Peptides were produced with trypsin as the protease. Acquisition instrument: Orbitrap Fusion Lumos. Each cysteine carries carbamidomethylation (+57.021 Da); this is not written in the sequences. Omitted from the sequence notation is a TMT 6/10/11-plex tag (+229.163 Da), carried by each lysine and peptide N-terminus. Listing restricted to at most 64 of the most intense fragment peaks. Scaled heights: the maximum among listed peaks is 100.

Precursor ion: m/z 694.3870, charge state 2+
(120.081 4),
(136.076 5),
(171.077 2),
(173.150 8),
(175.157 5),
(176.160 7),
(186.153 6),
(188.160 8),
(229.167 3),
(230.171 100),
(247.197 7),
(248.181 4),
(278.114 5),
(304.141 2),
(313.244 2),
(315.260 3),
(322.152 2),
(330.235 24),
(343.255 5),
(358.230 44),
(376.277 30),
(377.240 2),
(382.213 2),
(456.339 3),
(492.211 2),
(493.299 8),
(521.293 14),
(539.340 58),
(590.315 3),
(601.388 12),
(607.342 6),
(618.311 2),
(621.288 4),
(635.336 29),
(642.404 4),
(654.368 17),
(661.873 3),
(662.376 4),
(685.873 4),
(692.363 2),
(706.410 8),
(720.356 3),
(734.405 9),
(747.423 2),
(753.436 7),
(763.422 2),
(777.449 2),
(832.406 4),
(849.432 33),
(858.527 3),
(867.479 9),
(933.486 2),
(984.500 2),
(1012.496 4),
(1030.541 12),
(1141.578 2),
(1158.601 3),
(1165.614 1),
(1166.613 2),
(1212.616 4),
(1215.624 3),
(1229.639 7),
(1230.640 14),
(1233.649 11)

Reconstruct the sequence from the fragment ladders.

Precursor (2+) at m/z 694.3870: neutral mass 1386.759 Da.

The y series goes from the C-terminus, and its starting value is water plus a proton (19.018):
y1 376.277: +357.259 = K(+229.16)
y2 539.340: +163.063 = Y
y3 654.368: +115.028 = D
y4 753.436: +99.068 = V
y5 867.479: +114.043 = N
y6 1030.541: +163.062 = Y
Gap between the last y ion and the whole peptide (MH+): 357.23 = Q with the terminal +229.16

The b series is read from the N-terminus and starts from a proton (1.007):
b1 358.230: +357.223 = Q with the terminal +229.16
b2 521.293: +163.063 = Y
b3 635.336: +114.043 = N
b4 734.405: +99.069 = V
b5 849.432: +115.027 = D
b6 1012.496: +163.064 = Y
Final b -> MH+ less water: 357.26 = K(+229.16)

Match = QYNVDYK, mass (calc.) = 1386.755 Da.

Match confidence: high
Identified fragments: 376.277 -> y1 | 539.340 -> y2 | 654.368 -> y3 | 753.436 -> y4 | 867.479 -> y5 | 1030.541 -> y6 | 358.230 -> b1 | 521.293 -> b2 | 635.336 -> b3 | 734.405 -> b4 | 849.432 -> b5 | 1012.496 -> b6 | 618.311 -> b3-NH3 | 832.406 -> b5-NH3 | 330.235 -> a1 | 493.299 -> a2 | 607.342 -> a3 | 706.410 -> a4 | 984.500 -> a6 | 685.873 -> prec-NH3++ | 278.114 -> YN internal | 492.211 -> YNVD internal | 136.076 -> imm(Y) | 230.171 -> tag ion